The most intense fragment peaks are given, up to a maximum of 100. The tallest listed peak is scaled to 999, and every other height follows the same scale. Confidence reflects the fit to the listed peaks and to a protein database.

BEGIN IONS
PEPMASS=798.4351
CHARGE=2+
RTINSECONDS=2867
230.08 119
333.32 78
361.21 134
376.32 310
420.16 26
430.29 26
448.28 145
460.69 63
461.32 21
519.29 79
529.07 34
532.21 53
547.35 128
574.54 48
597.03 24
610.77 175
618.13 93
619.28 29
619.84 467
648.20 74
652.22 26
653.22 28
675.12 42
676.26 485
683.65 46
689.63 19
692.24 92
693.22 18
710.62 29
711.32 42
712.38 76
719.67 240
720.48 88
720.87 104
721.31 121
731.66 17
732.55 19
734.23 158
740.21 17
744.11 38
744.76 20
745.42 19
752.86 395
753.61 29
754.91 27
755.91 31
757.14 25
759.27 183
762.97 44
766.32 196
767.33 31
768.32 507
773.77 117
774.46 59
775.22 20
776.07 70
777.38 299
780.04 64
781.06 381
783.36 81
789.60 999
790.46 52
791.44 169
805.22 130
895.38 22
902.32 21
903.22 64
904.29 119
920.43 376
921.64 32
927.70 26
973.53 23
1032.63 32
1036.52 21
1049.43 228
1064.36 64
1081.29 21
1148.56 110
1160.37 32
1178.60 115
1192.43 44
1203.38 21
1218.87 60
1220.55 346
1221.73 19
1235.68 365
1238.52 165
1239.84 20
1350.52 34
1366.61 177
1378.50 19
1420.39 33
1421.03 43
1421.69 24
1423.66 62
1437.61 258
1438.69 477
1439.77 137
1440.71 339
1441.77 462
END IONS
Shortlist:
1) (+229.16)-MSVEEVC(+57.02)RK(+229.16) 99%
Elemental formula: C61[13C]8H120N16[15N]2O20S2; Share of listed intensity explained: 42%; From protein: Sodium/potassium-transporting ATPase subunit alpha-3 (Atp1a3, Q6PIC6); Location: 36-44; Protein's organism: Mus musculus; Neutral mass: 1594.856 Da; Stretches of unproven order: none
Annotated peaks: 376.32 y1, 532.21 y2, 692.24 y3, 791.44 y4, 920.43 y5, 460.69 y5++, 1049.43 y6, 1148.56 y7, 1235.68 y8, 361.21 b1, 448.28 b2, 547.35 b3, 676.26 b4, 805.22 b5, 904.29 b6, 1064.36 b7, 1220.55 b8, 610.77 b8++, 774.46 y4-NH3, 1032.63 y6-NH3, 430.29 b2-H2O, 333.32 a1, 420.16 a2, 519.29 a3, 777.38 a5, 1036.52 a7, 789.60 precursor-H2O++, 693.22 y3 isotope, 1221.73 b8 isotope

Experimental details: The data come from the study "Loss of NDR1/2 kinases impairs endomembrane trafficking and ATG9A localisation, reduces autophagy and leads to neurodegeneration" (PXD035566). Source species: Mus musculus. Sample details: strain: C57BL/6J background; material: hippocampus; time: postnatal day 20; extract: total proteome (phospho-enrichment flow-through), high-pH reversed-phase fraction; tmt mix: 5 control and 5 Ndr1/2 double knockout hippocampi; fraction: high-pH fraction 4. The enzyme used for digestion was trypsin. Instrument = Orbitrap Eclipse; fragmentation = CID. Fragment masses are of low resolution, good to about 0.5 m/z.